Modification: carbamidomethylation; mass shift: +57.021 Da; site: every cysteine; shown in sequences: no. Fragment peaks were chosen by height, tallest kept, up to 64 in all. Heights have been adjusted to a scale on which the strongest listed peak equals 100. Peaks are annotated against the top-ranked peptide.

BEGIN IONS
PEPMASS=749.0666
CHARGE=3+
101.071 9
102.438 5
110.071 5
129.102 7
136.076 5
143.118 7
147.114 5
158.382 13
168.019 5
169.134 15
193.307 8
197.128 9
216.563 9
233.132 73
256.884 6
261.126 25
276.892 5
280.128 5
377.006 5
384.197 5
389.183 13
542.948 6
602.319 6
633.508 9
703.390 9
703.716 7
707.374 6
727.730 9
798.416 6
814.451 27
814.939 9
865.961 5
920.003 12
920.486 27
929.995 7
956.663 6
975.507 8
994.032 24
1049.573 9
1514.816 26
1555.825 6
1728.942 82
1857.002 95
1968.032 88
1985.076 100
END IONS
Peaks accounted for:
y1: 147.11
y13: 1514.82
y14^2: 814.45
y15: 1728.94
y16: 1857.00
y17: 1985.08
y18^2: 1049.57
b2: 261.13
b3: 389.18
y1-18: 129.10
y16-18^2: 920.00
y16-17^2: 920.49
y17-17: 1968.03
b2-64: 197.13
a2: 233.13
p-64^3: 727.73
Imm-Q: 101.07
Proposed sequence: M[Oxidation]LQQTIEQALLEQGRITEK 90%
Intensity explained: 74%; Bonds covered: 7 of 18; Protein match: Cell division protein ZapA (zapA, P0ADS4); Position in protein: 85-103; Taxon: Escherichia coli; Neutral mass: 2244.178 Da; Order not shown by the fragments: E7-E18

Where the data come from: The sample under study is from Escherichia coli. Experimental condition: strain: chi1488 (minicell-producing); material: minicells (cell poles); extract: anti-GFP pull-down of MS2-GFP-bound RNA, on-bead tryptic digest. The peptides result from digestion with trypsin. Spectra from Q Exactive Plus. Fragment peaks have been charge-reduced to 1+ wherever their charge could be determined.